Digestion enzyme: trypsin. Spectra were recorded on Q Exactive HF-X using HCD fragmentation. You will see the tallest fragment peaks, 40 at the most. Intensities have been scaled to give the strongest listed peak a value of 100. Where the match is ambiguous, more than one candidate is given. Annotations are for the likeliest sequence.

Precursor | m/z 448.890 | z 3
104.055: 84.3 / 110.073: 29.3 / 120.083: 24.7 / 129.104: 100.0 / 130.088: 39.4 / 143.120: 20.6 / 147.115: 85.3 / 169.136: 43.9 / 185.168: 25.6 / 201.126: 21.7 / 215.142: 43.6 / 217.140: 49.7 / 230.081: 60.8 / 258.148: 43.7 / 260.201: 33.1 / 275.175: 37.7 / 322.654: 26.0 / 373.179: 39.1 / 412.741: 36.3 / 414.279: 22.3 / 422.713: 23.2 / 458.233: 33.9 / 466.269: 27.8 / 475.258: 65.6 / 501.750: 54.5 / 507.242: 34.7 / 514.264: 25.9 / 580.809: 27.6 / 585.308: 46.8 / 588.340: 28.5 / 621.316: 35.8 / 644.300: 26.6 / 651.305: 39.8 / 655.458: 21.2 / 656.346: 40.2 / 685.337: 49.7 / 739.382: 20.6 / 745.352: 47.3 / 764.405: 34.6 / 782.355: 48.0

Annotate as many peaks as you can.
507.242: y4 | 644.300: y5 | 322.654: y5^2 | 745.352: y6 | 373.179: y6^2 | 422.713: y7^2 | 458.233: y8^2 | 501.750: y9^2 | 230.081: b2 | 258.148: SAV internal | 110.073: imm H

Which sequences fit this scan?
1. DNISAVTHC[Carbamidomethyl]ATR	high, 99%
Another precursor seems to contribute: LREDAATLAEQK/3 at m/z 448.92, with 147.115: y1 | 275.175: y2 | 475.258: y4 | 585.308: b5 | 588.340: y5 | 656.346: b6